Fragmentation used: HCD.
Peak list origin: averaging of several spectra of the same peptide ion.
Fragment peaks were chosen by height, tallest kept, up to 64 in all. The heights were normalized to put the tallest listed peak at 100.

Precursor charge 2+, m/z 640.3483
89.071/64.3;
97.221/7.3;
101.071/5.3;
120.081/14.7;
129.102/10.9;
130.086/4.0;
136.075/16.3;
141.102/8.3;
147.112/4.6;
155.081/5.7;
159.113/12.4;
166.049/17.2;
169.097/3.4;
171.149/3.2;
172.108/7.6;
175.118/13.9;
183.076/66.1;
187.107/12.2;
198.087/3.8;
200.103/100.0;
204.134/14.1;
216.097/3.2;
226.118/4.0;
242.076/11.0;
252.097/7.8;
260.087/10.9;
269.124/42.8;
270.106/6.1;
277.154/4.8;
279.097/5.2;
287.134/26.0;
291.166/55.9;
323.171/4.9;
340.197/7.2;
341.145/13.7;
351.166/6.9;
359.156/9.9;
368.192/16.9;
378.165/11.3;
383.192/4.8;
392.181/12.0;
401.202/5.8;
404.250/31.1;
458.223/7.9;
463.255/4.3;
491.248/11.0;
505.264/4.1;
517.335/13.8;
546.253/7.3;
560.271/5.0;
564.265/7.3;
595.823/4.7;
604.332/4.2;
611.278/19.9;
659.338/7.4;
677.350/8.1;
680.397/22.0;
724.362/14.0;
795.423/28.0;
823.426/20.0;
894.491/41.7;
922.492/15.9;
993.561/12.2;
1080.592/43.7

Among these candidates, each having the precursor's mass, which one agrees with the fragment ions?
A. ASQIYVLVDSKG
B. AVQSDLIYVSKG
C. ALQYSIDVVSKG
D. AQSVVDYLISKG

D fits best. How many b and y ions does each candidate match? 5 for A, 4 for B, 3 for C and 11 for D.

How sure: 99%
Marked peaks:
m/z 200.103: b2+
m/z 183.076: b2-NH3+
m/z 291.166: y3+
m/z 1080.592: y10+
m/z 269.124: b3-H2O+
m/z 894.491: y8+
m/z 404.250: y4+
m/z 795.423: y7+
m/z 287.134: b3+
m/z 680.397: y6+
m/z 368.192: b4-H2O+
m/z 136.075: imm(Y)
m/z 204.134: y2+
m/z 517.335: y5+
m/z 187.107: y2-NH3+
m/z 993.561: y9+
m/z 392.181: internal-DYL
m/z 378.165: internal-VDY
m/z 491.248: internal-VDYL
m/z 172.108: a2+
m/z 270.106: b3-NH3+
m/z 401.202: internal-SVVD
m/z 101.071: imm(Q)
m/z 279.097: internal-DY
m/z 277.154: internal-YL
m/z 595.823: y11-H2O++
m/z 505.264: internal-DYLI
m/z 198.087: internal-QS-H2O
m/z 216.097: internal-QS